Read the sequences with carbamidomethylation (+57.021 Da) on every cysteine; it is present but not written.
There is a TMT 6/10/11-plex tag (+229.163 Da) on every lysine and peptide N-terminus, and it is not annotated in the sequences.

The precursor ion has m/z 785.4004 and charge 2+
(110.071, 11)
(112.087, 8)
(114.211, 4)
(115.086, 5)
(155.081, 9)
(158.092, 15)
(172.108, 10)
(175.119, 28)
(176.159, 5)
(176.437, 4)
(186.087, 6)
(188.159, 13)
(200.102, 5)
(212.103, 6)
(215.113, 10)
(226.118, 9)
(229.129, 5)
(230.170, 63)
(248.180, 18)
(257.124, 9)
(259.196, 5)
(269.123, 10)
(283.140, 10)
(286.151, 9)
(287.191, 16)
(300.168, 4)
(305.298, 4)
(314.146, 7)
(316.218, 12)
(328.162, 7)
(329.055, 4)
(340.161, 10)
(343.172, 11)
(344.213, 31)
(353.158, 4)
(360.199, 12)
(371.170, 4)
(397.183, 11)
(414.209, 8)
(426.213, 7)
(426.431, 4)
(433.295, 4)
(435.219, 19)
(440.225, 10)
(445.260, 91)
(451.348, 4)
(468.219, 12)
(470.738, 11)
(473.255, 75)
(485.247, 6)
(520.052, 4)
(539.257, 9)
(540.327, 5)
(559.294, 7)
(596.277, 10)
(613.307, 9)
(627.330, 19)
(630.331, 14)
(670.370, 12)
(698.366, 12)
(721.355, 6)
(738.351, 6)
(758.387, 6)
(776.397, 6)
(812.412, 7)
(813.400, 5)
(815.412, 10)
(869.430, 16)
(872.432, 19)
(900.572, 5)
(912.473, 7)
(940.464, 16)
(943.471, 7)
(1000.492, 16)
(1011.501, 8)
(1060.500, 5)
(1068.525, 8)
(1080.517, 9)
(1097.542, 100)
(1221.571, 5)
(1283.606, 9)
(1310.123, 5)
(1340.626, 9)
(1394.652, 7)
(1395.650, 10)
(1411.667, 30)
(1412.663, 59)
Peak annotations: imm R-NH3 112.087 | internal-PG 155.081 | y1-NH3 158.092 | y1 175.119 | internal-GAG 186.087 | internal-GAA 200.102 | y2-NH3 215.113 | internal-PGA 226.118 | intact tag 230.170 | internal-GGAA 257.124 | a1 259.196 | internal-PGAG 283.140 | y3-NH3 286.151 | b1 287.191 | a2 316.218 | internal-PGAGG 340.161 | y4-NH3 343.172 | b2 344.213 | y4 360.199 | internal-PGAGGG 397.183 | y5-NH3 414.209 | a3 445.260 | b3 473.255 | y6-NH3 485.247 | y7 559.294 | y8-NH3 613.307 | b5 627.330 | y8 630.331 | a6 670.370 | b6 698.366 | y10 758.387 | p-H2O^2+ 776.397 | b8 812.412 | y11 815.412 | b9 869.430 | y12 872.432 | a10 912.473 | b10 940.464 | y13 943.471 | y14 1000.492 | b11 1011.501 | b12 1068.525 | y15-NH3 1080.517 | y15 1097.542 | y17 1283.606
Sequence: GGEPGAGGGAAGAAGAGR
Probability correct: 0.99
Modified residues: only the fixed ones | Formula: C60[13C]4H105N22[15N]O23 | Calculated mass: 1568.7858 Da | Precursor error: +0.3 ppm | Share of listed intensity explained: 68% | Bond coverage: 14 of 17 | Taxon: Homo sapiens | Observed mass: 1568.786 Da | Specificity: one end was not made by the enzyme | Order taken from the database: G15-G17

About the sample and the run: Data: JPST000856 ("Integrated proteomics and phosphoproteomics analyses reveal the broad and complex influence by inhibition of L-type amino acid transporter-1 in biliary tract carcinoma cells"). The biological source of the sample is Homo sapiens. The sample: strain: KKU-213; material: biliary tract cancer cells; extract: IMAC phosphopeptide enrichment. Protein cleavage by trypsin. Spectra from Q Exactive.